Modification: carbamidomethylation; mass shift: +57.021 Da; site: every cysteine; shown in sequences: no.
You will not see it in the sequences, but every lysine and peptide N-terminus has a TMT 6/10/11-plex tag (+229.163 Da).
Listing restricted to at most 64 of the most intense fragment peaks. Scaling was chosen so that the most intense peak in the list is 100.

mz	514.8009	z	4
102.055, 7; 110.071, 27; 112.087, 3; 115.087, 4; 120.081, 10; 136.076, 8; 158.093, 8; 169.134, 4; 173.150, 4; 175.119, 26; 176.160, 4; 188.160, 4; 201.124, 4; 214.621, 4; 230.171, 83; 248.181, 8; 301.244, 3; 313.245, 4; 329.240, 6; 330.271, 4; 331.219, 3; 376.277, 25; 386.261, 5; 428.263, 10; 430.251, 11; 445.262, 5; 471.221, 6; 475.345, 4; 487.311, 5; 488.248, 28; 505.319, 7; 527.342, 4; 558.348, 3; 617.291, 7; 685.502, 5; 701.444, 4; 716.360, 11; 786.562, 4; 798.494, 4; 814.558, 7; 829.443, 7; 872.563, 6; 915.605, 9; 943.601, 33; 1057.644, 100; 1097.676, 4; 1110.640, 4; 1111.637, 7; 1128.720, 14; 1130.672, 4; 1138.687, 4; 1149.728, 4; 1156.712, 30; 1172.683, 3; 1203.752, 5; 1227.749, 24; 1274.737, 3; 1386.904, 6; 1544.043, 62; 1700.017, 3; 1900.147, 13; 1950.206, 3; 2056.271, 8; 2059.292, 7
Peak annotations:
mz,ion
102.055,imm(E)
112.087,imm(R-17)
158.093,y1-17
175.119,y1
230.171,whole tag
471.221,y4-17
488.248,y4
617.291,y5
716.360,y6
786.562,a4
814.558,b4
829.443,y7
915.605,a5
943.601,b5
1057.644,b6
1128.720,a7
1156.712,b7
1227.749,b8
Call: KVGAENVAIVEPSER
Match confidence: almost certain, 98%
PTMs: only the fixed ones
Formula: C84[13C]8H156N22[15N]2O28
Mass error: +0.7 ppm
Share of listed intensity explained: 54%
Protein's organism: Homo sapiens
Residues whose order the peaks leave open: K1-A4, P12-E14

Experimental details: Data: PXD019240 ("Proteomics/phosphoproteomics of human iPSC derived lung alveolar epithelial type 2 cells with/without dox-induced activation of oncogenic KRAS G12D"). The sample under study is from Homo sapiens. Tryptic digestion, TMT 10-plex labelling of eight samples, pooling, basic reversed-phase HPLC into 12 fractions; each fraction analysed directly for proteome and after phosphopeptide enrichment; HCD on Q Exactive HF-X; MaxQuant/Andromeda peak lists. Sample details: strain: iPSC line with NKX2-1 GFP and SFTPC tdTomato reporters; material: iPSC-derived alveolar epithelial type 2 cells; genotype: doxycycline-inducible KRAS G12D in AAVS1; extract: whole proteome; tmt mix: doxycycline vs vehicle. Digested with trypsin. Instrument for these spectra: Q Exactive HF-X. Multiply charged fragments may be listed at their singly charged m/z, since the data were charge-deconvoluted.